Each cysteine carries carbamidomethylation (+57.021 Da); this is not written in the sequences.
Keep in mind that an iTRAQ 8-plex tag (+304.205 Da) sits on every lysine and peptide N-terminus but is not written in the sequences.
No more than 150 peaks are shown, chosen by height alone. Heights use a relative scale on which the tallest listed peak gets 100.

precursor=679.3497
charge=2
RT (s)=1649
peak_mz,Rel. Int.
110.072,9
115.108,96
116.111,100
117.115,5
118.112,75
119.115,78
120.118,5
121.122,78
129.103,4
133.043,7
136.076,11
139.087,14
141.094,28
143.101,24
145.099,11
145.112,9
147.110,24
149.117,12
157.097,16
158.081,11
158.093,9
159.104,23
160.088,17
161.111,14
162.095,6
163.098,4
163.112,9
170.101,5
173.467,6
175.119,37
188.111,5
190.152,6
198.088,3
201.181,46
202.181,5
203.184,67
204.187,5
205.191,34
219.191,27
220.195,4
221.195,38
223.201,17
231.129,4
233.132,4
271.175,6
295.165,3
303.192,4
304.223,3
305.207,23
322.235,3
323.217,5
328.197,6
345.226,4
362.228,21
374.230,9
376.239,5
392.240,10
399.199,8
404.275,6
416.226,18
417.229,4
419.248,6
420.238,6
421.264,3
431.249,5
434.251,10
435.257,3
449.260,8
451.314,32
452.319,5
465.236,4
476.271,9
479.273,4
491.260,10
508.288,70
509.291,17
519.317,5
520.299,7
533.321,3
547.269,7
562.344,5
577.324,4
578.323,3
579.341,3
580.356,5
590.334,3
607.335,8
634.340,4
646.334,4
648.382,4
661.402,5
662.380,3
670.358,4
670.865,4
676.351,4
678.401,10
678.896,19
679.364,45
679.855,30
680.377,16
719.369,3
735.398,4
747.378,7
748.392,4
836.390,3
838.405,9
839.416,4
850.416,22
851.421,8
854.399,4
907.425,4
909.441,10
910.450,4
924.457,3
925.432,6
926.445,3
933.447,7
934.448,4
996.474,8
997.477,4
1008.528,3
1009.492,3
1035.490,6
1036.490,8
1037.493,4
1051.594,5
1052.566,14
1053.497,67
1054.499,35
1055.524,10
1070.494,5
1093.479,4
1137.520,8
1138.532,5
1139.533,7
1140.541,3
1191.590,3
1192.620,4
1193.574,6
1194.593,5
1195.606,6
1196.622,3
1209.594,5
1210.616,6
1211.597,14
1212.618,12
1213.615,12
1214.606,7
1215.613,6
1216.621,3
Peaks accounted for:
  175.119 y1
  345.226 y3
  508.288 y4
  838.405 y8
  909.441 y9
  996.474 y10
  362.228 b1
  449.260 b2
  520.299 b3
  577.324 b4
  634.340 b5
  735.398 b6
  850.416 b7
  1070.494 b9
  158.093 y1-NH3
  271.175 y2-NH3
  328.197 y3-NH3
  491.260 y4-NH3
  431.249 b2-H2O
  421.264 a2
  670.358 parent-H2O(2+)
  136.076 imm. Y
  115.108 reporter
  116.111 reporter
  117.115 reporter
  118.112 reporter
  119.115 reporter
  120.118 reporter
  121.122 reporter
  509.291 y4 M+1
  670.865 parent-H2O(2+) M+1
  839.416 y8 M+1
  851.421 b7 M+1
  910.450 y9 M+1
  997.477 y10 M+1
Peptide call: GSAGGTDYGLR, probability 0.99
Molecular formula: C50[13C]7H92N17[15N]O20
Monoisotopic mass: 1356.6940 Da
Precursor mass error: -6.8 ppm
Matched intensity: 38%
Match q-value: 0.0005

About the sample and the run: The sample is from Sus scrofa domesticus. Peptides were produced with trypsin as the protease. Fragmentation by HCD; spectra measured on Orbitrap Fusion.